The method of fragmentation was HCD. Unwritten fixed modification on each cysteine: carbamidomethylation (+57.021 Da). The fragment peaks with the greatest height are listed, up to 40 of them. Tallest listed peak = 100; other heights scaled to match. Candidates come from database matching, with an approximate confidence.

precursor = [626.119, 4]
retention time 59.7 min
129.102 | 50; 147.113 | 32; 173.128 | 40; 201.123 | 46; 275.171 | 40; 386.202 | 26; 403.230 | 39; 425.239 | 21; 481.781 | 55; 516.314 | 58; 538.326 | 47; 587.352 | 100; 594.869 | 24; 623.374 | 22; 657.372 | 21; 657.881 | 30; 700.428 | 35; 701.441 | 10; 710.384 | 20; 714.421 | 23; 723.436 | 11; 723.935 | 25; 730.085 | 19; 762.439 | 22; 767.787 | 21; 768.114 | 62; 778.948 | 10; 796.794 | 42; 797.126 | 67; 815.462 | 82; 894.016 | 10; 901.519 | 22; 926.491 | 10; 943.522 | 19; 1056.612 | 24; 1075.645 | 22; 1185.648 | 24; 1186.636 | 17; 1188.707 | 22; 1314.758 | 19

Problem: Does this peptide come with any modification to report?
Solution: The answer is no.

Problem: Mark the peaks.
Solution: 147.113 y1 +K; 275.171 y3 +GA; 403.230 y4 +Q; 516.314 y5 +L; 587.352 y6 +A; 700.428 y7 +L; 815.462 y8 +D; 943.522 y9 +Q; 1056.612 y10 +L; 1185.648 y11 +E; 657.372 y12(2+) +K; 730.085 y19(3+); 767.787 y20(3+) +I; 796.794 y21(3+) +S; 201.123 b2 +LS; 481.781 b8(2+); 1075.645 b9 +L; 538.326 b9(2+); 1188.707 b10 +L; 594.869 b10(2+); 723.436 b12(2+) +KE; 901.519 b15(2+) +LQD; 129.102 y1-H2O; 386.202 y4-NH3; 926.491 y9-NH3; 714.421 b12-H2O(2+); 173.128 a2; 797.126 y21(3+) isotope

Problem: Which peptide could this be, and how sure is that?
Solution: LSILRHQNLLKELQDLALQGAK
Probability: 0.99
Other possibilities: n/a

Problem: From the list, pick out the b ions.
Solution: b2, b8, b9, b10, b12 and b15.

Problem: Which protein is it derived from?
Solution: Chromogranin-A (CHGA, P10645), residues 67 to 88.

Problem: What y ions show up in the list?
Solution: y1, y3, y4, y5, y6, y7, y8, y9, y10, y11, y12, y19, y20 and y21.